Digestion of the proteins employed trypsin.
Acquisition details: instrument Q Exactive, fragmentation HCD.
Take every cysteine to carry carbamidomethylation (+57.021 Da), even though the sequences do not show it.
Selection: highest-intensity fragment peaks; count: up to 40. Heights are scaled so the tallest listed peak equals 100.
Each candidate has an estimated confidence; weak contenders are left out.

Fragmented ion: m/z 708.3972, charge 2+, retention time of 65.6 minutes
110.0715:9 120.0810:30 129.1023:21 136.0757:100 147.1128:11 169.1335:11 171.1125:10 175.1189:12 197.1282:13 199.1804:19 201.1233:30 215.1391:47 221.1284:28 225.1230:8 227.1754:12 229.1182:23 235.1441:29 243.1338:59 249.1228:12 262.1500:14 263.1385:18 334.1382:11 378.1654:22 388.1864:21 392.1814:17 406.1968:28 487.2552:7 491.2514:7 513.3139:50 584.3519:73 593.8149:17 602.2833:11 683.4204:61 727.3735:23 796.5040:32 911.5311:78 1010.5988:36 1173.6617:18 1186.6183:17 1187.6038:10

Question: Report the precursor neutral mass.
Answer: Multiplying (m/z − 1.00728) by 2 gives a neutral mass of 1414.780 Da.

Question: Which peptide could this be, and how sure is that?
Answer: ELYVDLVAPQLR
How sure: secure
Alternative assignments: -

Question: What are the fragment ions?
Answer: Y immonium 136.0757; y8 911.5311; y5 584.3519; y6 683.4204; b2 243.1338; y4 513.3139; a2 215.1391; y9 1010.5988; y7 796.5040; YV-CO internal 235.1441; b3 406.1968; YVD internal 378.1654; b3-H2O 388.1864; YV internal 263.1385; y10 1173.6617; y1 175.1189; b5-H2O 602.2833; VA internal 171.1125; b2-H2O 225.1230; b4-H2O 487.2552
Probable co-eluting peptide: DIYVFEGIPYAKPPVGDSR/3 at m/z 708.37, with b2 229.1182; y2 262.1500; b3 392.1814; b4 491.2514; y7 727.3735; y11 1186.6183